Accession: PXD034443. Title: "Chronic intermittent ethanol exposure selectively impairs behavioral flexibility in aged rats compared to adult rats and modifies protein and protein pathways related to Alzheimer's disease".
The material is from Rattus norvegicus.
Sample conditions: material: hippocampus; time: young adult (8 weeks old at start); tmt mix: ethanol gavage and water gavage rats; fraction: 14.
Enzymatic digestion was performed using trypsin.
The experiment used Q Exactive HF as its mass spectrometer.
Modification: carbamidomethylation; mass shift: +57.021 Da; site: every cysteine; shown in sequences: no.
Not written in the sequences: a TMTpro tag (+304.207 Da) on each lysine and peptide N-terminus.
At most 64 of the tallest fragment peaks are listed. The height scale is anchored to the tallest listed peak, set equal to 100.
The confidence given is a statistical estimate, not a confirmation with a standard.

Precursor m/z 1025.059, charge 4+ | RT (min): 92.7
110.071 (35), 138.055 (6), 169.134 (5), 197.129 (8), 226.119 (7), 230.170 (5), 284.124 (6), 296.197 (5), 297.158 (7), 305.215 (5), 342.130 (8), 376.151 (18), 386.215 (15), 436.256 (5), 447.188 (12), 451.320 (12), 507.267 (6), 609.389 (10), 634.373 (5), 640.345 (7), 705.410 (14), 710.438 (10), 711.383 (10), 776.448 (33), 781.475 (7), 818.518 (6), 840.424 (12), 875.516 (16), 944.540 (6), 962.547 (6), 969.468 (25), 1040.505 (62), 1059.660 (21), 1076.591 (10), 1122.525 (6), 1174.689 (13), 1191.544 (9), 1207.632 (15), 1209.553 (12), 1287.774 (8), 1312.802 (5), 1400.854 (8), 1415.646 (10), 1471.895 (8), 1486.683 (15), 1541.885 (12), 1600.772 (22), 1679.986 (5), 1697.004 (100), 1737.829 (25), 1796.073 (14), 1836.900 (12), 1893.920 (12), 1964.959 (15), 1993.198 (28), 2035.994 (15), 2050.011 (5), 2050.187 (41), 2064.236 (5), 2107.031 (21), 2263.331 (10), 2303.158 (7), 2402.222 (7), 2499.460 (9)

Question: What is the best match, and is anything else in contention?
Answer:
* MGFAEEAPYDAIHVGAAAPVVPQALIDQLKPGGR: very high

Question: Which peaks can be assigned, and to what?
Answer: 386.215 is y4, 818.518 is y5, 1059.660 is y7, 1174.689 is y8, 1287.774 is y9, 1400.854 is y10, 1471.895 is y11, 1697.004 is y13, 1796.073 is y14, 436.256 is b1, 640.345 is b3, 711.383 is b4, 840.424 is b5, 969.468 is b6, 1040.505 is b7, 1415.646 is b10, 1486.683 is b11, 1679.986 is y13-NH3, 169.134 is internal PV-CO, 197.129 is internal PV, 226.119 is internal PQ, 296.197 is internal PVV, 297.158 is internal PQA, 376.151 is internal PYD, 447.188 is internal APYD, 110.071 is immonium H, 305.215 is intact tag